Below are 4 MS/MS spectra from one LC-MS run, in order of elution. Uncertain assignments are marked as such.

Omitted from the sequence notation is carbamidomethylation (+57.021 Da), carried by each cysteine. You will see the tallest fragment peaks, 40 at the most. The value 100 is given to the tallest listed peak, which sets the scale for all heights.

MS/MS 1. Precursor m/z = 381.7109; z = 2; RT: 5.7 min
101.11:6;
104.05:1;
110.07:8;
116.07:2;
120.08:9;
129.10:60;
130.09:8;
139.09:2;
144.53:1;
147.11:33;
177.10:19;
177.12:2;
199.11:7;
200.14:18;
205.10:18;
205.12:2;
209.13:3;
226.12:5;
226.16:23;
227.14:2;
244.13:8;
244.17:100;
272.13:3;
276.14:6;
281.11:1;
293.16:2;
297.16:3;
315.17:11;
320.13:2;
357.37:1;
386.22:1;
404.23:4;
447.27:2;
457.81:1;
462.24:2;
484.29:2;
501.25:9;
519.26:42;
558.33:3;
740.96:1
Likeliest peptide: no reliable match

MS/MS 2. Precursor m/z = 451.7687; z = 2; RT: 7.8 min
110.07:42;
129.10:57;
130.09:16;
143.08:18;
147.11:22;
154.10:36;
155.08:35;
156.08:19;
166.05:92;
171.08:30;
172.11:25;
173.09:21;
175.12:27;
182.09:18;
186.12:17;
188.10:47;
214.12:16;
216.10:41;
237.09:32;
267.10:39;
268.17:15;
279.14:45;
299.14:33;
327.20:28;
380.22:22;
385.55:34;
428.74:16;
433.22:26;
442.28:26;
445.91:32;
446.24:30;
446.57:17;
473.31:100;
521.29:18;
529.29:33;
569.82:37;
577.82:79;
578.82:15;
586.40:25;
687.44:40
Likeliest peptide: NTTIPTKK
Estimated confidence: 85%
Calculated monoisotopic mass: 901.5233 Da | Mass error: -0.5 ppm | Explained intensity: 31%
Explained peaks:
ion	m/z
y1-H2O	129.10
y1-NH3	130.09
y1	147.11
a2	188.10
b2	216.10
b3-H2O	299.14
internal PTK	327.20
y4	473.31
y5	586.40
y6	687.44

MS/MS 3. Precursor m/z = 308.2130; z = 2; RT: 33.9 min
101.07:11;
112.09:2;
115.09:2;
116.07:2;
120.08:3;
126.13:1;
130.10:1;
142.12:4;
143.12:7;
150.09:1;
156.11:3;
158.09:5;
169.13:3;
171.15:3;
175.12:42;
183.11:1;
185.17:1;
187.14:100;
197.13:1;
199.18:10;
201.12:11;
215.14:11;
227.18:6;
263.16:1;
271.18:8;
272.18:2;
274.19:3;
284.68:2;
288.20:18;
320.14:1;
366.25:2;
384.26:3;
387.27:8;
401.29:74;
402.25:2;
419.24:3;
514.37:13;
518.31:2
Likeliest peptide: unidentified

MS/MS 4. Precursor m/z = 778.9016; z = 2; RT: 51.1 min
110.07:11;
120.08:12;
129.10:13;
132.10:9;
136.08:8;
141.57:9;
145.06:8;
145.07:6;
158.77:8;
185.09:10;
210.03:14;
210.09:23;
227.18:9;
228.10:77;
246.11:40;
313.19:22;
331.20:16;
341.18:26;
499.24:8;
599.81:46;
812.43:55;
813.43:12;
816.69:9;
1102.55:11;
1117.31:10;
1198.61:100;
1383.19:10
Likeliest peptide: GSTLPSTTPNPSLER
Estimated confidence: 85%
Calculated monoisotopic mass: 1555.7842 Da | Mass error: +2.9 ppm | Explained intensity: 63%
Explained peaks:
ion	m/z
b2	145.06
internal PS	185.09
b3-H2O	228.10
b3	246.11
b4-H2O	341.18
y9-NH3++	499.24
y11++	599.81
y7	812.43
y11	1198.61

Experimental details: Taxon: Marchantia polymorpha. The peptides come from proteins digested with trypsin. For these measurements the instrument was Q Exactive and fragmentation was done by HCD.